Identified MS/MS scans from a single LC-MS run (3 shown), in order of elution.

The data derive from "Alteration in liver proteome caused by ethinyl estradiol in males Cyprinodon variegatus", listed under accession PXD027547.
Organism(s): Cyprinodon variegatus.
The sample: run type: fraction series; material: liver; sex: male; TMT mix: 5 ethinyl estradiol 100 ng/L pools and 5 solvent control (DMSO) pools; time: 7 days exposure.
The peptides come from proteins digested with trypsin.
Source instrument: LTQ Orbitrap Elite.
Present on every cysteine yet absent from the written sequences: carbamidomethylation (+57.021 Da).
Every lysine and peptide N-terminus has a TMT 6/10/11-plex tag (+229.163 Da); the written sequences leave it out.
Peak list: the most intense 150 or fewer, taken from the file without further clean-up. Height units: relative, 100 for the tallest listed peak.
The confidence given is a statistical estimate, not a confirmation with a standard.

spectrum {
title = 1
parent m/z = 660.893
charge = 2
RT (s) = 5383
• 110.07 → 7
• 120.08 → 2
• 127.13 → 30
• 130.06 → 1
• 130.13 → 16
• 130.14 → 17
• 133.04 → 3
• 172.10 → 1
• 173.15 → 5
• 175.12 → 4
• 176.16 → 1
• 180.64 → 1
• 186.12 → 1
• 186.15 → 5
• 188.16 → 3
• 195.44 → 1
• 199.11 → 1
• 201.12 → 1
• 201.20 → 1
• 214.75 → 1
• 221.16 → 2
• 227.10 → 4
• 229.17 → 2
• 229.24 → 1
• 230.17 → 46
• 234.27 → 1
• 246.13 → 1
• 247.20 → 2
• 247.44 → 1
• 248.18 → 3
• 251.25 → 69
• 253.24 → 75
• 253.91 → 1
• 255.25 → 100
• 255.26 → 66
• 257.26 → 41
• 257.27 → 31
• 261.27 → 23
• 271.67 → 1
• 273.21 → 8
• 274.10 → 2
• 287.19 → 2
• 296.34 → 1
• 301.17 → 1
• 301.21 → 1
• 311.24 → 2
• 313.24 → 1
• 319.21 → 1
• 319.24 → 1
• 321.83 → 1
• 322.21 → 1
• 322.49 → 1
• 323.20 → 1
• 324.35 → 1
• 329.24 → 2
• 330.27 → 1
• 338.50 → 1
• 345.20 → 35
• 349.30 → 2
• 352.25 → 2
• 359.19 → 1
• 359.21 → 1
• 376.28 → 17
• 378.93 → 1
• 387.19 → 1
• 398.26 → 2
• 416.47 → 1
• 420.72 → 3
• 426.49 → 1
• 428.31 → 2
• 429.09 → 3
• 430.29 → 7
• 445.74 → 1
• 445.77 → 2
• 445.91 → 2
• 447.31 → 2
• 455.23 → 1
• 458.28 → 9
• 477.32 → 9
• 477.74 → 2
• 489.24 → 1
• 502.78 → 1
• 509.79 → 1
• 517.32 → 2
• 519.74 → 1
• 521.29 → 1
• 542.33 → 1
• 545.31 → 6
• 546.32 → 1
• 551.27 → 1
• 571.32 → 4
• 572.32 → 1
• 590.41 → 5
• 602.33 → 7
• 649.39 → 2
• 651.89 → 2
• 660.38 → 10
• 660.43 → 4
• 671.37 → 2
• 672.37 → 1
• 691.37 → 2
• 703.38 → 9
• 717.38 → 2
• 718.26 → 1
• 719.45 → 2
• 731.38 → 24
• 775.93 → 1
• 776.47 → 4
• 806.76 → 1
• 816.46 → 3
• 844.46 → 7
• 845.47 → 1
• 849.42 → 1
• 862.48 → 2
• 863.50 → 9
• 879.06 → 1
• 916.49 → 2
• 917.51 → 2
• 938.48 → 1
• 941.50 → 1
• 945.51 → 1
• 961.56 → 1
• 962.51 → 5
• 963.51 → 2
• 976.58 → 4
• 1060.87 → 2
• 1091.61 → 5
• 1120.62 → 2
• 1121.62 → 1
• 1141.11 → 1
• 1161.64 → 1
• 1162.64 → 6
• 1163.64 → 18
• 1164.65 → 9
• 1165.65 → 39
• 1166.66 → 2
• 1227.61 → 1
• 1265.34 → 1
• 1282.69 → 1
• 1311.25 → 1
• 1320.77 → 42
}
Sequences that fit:
#1 DISGEITK (99%)
Species: Cyprinodon variegatus; Measured neutral mass: 1319.771 Da
Fragment assignments: reporter at 127.13, reporter at 130.13, reporter at 130.14, tag ion at 230.17, b1 at 345.20, y1 at 376.28, a2 at 430.29, b2 at 458.28, y2 at 477.32, a3 at 517.32, b3 at 545.31, b3 13C at 546.32, y3 at 590.41, b4 at 602.33, precursor-H2O^2+ at 651.89, a5 at 703.38, y4 at 719.45, b5 at 731.38, y5 at 776.47, a6 at 816.46, b6 at 844.46, b6 13C at 845.47, y6 at 863.50, a7 at 917.51, b7 at 945.51, y7 at 976.58, precursor at 1320.77

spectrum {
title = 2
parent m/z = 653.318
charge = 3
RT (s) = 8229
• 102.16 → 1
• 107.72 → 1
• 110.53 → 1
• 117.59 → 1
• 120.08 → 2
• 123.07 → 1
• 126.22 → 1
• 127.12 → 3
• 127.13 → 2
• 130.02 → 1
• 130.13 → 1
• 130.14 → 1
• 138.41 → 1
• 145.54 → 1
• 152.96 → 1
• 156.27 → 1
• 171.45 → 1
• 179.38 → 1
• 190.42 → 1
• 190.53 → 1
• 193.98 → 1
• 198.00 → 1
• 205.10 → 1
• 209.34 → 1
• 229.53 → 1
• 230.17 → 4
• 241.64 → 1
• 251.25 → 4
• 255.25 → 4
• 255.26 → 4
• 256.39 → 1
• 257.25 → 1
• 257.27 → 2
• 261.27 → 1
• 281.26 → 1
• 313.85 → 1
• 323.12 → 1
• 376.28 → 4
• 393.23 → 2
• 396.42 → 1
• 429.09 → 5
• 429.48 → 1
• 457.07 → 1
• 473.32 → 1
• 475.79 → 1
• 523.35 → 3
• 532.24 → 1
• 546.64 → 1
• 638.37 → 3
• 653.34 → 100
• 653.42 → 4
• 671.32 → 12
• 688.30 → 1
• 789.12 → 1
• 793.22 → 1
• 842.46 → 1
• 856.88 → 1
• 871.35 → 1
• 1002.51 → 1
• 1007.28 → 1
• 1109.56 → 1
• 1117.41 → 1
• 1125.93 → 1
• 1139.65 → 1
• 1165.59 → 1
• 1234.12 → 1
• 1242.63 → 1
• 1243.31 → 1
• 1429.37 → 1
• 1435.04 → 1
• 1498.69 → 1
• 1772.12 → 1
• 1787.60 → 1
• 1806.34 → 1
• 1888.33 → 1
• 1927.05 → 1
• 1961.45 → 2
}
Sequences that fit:
#1 YYDPSTCGFDFK (99%)
Species: Cyprinodon variegatus; Measured neutral mass: 1956.932 Da
Fragment assignments: imm F at 120.08, reporter at 127.12, reporter at 127.13, reporter at 130.13, reporter at 130.14, tag ion at 230.17, y1 at 376.28, b1 at 393.23, y2 at 523.35, y3 at 638.37, b3 at 671.32, y5 at 842.46

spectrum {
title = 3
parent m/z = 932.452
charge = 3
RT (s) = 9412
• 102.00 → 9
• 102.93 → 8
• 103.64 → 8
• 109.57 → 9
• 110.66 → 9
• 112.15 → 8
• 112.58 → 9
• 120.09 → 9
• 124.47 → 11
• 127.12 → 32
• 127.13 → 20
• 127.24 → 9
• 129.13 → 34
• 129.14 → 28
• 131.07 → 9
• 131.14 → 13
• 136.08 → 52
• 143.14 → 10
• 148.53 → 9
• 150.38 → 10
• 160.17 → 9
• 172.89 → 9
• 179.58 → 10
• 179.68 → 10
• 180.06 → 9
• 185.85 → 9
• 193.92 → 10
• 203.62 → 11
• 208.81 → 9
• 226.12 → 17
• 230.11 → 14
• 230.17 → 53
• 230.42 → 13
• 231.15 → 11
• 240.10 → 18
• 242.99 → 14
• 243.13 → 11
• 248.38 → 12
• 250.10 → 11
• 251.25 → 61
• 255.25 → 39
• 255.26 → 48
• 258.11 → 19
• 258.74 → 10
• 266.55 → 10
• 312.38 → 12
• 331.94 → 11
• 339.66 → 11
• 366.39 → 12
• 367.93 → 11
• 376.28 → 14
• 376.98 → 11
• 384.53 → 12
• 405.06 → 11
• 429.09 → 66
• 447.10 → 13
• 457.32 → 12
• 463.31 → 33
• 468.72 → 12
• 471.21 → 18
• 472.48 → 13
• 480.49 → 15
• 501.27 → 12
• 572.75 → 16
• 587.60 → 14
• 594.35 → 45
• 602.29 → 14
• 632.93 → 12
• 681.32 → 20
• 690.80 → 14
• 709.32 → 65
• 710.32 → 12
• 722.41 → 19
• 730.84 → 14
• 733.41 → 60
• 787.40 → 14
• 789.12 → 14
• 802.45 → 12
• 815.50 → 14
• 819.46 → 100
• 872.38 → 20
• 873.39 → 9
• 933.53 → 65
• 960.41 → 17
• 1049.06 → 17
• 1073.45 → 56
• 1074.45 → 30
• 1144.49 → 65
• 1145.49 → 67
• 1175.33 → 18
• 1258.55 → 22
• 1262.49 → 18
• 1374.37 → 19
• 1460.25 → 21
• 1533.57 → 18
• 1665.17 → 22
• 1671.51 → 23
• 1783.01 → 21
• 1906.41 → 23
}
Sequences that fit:
#1 FDGCYSNALEQELGYPQMSK (90%)
Species: Cyprinodon variegatus; Measured neutral mass: 2794.334 Da
Fragment assignments: reporter at 127.12, reporter at 127.13, reporter at 129.13, reporter at 129.14, reporter at 131.14, imm Y at 136.08, tag ion at 230.17, y1 at 376.28, y2 at 463.31, y3 at 594.35, a4 at 681.32, b4 at 709.32, b4 13C at 710.32, y4 at 722.41, y5-NH3 at 802.45, y5 at 819.46, b5 at 872.38, b5 13C at 873.39, b7 at 1073.45, b7 13C at 1074.45, b8 at 1144.49, b8 13C at 1145.49